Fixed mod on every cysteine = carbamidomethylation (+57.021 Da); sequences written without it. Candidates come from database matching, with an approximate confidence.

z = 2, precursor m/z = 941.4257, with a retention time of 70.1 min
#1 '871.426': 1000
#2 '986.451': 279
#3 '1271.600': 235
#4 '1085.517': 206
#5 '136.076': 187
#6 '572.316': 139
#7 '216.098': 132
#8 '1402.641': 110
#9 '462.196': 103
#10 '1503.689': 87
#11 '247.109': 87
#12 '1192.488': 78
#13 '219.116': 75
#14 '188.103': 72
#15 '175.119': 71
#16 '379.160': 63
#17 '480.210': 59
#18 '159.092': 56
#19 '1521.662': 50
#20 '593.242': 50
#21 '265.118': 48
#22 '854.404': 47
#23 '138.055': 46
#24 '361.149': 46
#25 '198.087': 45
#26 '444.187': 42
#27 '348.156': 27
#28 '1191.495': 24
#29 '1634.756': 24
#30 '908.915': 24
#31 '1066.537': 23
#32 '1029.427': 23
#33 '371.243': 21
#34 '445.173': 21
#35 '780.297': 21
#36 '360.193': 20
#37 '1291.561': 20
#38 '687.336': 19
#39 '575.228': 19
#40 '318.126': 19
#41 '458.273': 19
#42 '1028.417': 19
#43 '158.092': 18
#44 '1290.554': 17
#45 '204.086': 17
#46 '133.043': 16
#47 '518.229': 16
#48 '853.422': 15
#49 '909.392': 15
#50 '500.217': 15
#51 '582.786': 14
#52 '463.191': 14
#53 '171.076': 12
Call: NTYTMWVDPSDNSPVR [99%]
Modifications: none; Calculated monoisotopic mass: 1880.8363 Da; Mass error: +0.3 ppm; Source protein: Counting factor associated protein D (DPMN_137614, A0A9D4JHU1); Order not shown by the fragments: N1-T2, P9-S10, P14-V15
Peak assignments: 175.119 -> y_1, 371.243 -> y_3, 458.273 -> y_4, 572.316 -> y_5, 687.336 -> y_6, 871.426 -> y_8, 986.451 -> y_9, 1085.517 -> y_10, 1271.600 -> y_11, 1402.641 -> y_12, 1503.689 -> y_13, 216.098 -> b_2, 379.160 -> b_3, 480.210 -> b_4, 158.092 -> y_1-NH3, 853.422 -> y_8-H2O, 854.404 -> y_8-NH3, 198.087 -> b_2-H2O, 361.149 -> b_3-H2O, 462.196 -> b_4-H2O, 593.242 -> b_5-H2O, 780.297 -> b_6-NH3, 188.103 -> a_2, 247.109 -> internal TY-H2O, 265.118 -> internal TY, 318.126 -> internal MW, 136.076 -> Imm-Y, 159.092 -> Imm-W

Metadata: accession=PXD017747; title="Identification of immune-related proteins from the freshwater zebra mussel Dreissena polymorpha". The sample derives from Dreissena polymorpha. Protease for the digest: trypsin. Spectra from Q Exactive HF.